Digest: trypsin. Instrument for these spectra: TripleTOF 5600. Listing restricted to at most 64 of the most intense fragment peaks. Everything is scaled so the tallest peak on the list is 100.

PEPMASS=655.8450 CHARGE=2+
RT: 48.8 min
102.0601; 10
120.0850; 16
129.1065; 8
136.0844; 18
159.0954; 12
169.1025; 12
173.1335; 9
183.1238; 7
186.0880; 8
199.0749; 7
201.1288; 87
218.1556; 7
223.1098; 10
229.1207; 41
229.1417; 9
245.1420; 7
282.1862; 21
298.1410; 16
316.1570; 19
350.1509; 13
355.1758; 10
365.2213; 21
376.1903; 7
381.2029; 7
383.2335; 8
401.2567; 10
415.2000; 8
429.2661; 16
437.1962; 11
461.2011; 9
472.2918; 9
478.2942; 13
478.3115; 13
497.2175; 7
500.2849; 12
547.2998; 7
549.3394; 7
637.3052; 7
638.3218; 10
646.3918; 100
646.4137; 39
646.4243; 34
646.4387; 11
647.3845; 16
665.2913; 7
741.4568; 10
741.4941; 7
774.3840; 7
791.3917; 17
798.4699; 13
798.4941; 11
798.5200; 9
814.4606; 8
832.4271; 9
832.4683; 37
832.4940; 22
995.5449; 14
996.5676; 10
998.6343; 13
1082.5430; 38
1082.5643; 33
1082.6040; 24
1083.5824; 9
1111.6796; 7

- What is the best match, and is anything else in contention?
  VESYWPALFAK [99%]

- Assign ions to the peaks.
  a2 201.13, y2 218.16, b2 229.12, PAL internal 282.19, b3-18 298.14, b3 316.16, WPA internal 355.18, y3 365.22, b4-18 461.20, y4 478.29, PALFA internal 500.28, y5 549.34, a5 637.31, y6 646.39, b5 665.29, y7 832.47, y8 995.54, y9 1082.56, y9 M+1 1083.58

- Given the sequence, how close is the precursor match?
  Theory gives m/z 655.8426; the error is then +3.6 ppm.

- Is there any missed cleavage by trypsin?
  None.

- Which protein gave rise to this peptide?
  Large ribosomal subunit protein P1 (RPP1A, P52855, Zea mays), residues 38 to 48; number of other genes with the same peptide: 8.